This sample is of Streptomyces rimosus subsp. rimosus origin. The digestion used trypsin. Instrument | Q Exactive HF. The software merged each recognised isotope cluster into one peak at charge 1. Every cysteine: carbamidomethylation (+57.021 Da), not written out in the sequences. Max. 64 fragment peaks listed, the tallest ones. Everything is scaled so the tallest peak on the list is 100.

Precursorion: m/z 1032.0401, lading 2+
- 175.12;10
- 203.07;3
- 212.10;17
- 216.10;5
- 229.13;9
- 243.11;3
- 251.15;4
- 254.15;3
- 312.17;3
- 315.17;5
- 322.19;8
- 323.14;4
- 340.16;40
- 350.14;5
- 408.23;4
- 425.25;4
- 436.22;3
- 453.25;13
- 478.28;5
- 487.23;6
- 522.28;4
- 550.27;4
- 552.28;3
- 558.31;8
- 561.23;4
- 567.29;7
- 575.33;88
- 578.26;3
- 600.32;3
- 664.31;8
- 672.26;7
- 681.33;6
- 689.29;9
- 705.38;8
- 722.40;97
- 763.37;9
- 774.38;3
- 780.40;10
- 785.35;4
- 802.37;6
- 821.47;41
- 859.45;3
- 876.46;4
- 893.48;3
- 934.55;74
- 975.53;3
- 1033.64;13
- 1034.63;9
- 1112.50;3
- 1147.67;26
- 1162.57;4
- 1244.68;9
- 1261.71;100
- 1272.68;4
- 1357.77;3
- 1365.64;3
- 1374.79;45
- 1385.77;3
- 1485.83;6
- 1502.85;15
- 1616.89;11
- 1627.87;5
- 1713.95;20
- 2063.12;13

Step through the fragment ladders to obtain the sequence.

The precursor at m/z 1032.0401, charge 2+, has a neutral mass of 2062.066 Da.

The y series goes from the C-terminus, and its starting value is water plus a proton (19.018):
y1 175.12: +156.10 = R
y2 322.19: +147.07 = F
y(n) 478.28: +156.09 = perhaps R, or G + V (order unknown)
y(n) 575.33: +97.05 = P
y(n) 722.40: +147.07 = F
y(n) 821.47: +99.07 = V
y(n) 934.55: +113.08 = L/I
y(n) 1147.67: +213.12 = perhaps G + R, or N + V (order unknown)
y(n) 1261.71: +114.04 = N
y(n) 1374.79: +113.08 = L/I
y(n) 1502.85: +128.06 = Q
y(n) 1616.89: +114.04 = N
y(n) 1713.95: +97.06 = P
MH+ - last y ion: 349.12 = perhaps W + Y (order unknown)

b ions in order from the N-terminus, measured from a proton (1.007):
b2 203.07: +202.06 = perhaps A + M, or D + S (order unknown)
b3 350.14: +147.07 = F
b5 561.23: +211.09 = perhaps N + P (order unknown)
b6 689.29: +128.06 = Q
b7 802.37: +113.08 = L/I

Reading, N- to C-terminus: <202.06>FPNQLN<213.12>LVFP<156.09>FR (unresolved stretches are given as masses). Read L as L or I.

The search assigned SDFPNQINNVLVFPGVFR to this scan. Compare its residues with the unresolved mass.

- SD: calculated 202.059, observed 202.06
- NV: calculated 213.111, observed 213.12
- GV: calculated 156.090, observed 156.09
Whole peptide: calculated 2062.064 Da, measured 2062.066.

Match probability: 0.99
Fragment matches:
175.12,y1
203.07,b2
212.10,PN internal
243.11,NQ internal
254.15,PGV internal
322.19,y2
340.16,PNQ internal
350.14,b3
453.25,PNQI internal
478.28,y4
487.23,FPNQ internal
558.31,y5-NH3
561.23,b5
567.29,PNQIN internal
575.33,y5
672.26,b6-NH3
681.33,PNQINN internal
689.29,b6
705.38,y6-NH3
722.40,y6
774.38,a7
785.35,b7-NH3
802.37,b7
821.47,y7
934.55,y8
1112.50,b10-NH3
1147.67,y10
1244.68,y11-NH3
1261.71,y11
1357.77,y12-NH3
1374.79,y12
1485.83,y13-NH3
1502.85,y13
1616.89,y14
1713.95,y15